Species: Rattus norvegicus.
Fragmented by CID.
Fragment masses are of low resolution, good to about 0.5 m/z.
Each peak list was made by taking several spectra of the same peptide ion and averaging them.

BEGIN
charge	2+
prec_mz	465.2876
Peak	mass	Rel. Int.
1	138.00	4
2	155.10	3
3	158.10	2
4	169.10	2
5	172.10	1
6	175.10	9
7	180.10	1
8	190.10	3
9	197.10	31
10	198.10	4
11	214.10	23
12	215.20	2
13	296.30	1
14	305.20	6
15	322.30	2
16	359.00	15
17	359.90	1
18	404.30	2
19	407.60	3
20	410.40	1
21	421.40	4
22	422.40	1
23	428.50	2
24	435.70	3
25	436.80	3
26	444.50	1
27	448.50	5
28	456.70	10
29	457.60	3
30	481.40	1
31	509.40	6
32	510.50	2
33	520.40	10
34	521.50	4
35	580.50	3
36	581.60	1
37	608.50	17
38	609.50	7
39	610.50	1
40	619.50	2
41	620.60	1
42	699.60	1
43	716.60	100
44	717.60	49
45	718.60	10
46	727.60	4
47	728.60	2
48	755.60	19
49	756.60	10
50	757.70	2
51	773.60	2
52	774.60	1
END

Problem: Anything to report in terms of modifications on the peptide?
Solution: No modification to report.

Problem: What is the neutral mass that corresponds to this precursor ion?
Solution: The calculation (m/z − 1.00728) × 2 returns 928.561 Da.

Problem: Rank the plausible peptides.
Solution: GRPVVVFR [0.99]

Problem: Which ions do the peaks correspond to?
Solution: 158.10 y1-NH3, 175.10 y1, 197.10 b2-NH3, 214.10 b2, 305.20 y2-NH3, 322.30 y2, 359.00 y6 2+, 421.40 y3, 422.40 y3 isotope, 456.70 prec-H2O 2+, 509.40 b5, 510.50 b5 isotope, 520.40 y4, 521.50 y4 isotope, 580.50 a6, 608.50 b6, 609.50 b6 isotope, 619.50 y5, 620.60 y5 isotope, 716.60 y6, 717.60 y6 isotope, 727.60 a7, 755.60 b7, 756.60 b7 isotope

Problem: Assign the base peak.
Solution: Ion: y6. m/z: 716.60. Corresponds to the last 6 residues (PVVVFR), charge 1+.

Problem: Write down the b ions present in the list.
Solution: b2, b5, b6 and b7.

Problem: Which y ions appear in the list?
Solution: y1, y2, y3, y4, y5 and y6.

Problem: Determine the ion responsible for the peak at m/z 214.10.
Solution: The signal at m/z 214.10 corresponds to b2, namely the first 2 residues (GR), charge 1+.